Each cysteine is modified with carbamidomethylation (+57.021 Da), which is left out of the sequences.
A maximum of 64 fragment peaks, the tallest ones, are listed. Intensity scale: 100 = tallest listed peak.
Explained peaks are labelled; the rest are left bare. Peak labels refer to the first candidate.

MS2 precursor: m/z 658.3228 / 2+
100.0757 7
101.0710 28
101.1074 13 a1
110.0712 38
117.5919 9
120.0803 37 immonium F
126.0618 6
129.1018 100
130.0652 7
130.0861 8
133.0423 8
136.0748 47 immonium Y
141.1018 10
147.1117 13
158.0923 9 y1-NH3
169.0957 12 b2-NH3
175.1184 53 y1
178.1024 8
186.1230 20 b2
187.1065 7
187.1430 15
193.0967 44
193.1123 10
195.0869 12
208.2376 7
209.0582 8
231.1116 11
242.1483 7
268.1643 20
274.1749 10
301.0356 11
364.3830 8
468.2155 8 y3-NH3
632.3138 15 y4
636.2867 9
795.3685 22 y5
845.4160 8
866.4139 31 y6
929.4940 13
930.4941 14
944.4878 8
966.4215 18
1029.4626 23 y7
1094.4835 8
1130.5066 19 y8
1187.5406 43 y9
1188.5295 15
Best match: KGTYAYFYFR (very strong, 99%)
Elemental formula: C66H86N14O15
Calculated monoisotopic mass: 1314.6397 Da
Error: -6.6 ppm
Matched intensity: 41%
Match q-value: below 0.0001
From protein: Small ribosomal subunit protein bS6 (rpsF, A0A0K2G8Z5)
Protein positions: 57-66
Neutral mass: 1314.631 Da
Residues whose order the peaks leave open: F7-F9

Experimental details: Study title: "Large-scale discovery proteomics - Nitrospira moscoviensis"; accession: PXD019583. The sample material stems from Nitrospira moscoviensis. For digestion, trypsin was used. Source instrument: Q Exactive.